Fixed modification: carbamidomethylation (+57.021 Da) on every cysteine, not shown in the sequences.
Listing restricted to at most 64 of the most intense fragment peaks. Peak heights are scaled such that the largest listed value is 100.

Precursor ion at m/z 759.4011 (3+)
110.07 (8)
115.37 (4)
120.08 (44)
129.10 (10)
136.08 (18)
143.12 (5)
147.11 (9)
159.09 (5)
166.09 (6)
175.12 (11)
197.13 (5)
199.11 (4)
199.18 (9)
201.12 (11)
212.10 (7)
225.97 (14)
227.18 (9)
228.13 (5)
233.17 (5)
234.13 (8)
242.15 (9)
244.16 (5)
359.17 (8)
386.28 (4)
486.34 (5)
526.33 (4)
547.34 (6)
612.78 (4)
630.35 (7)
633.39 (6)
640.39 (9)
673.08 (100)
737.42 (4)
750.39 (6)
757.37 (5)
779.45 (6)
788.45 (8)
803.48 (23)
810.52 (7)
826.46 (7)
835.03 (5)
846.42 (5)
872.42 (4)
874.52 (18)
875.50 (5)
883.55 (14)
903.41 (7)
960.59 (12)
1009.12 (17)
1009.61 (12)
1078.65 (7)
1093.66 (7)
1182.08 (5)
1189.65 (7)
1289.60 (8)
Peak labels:
  175.12 y1 +R
  486.34 y4 +VLV
  633.39 y5 +M[+15.9949]
  803.48 y7 +GL
  874.52 y8 +A
  1189.65 y11 +SDI
  227.18 b2 +LL
  526.33 b5 +EAV
  903.41 b8 +DDM[+15.9949]
  1289.60 b12
  810.52 y8-CH4SO
  199.18 a2
Peptide: LLEAVDDM[+15.9949]LASDIAGLM[+15.9949]VLVR, probability 0.99
Chemical formula: C98H170N24O33S2
Matched intensity: 20%
Backbone bonds with an ion: 10 of 20
Measured neutral mass: 2275.181 Da

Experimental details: Source organism: Scophthalmus maximus. The proteins were cleaved with trypsin. The spectra come from Q Exactive HF, and fragmentation was by HCD.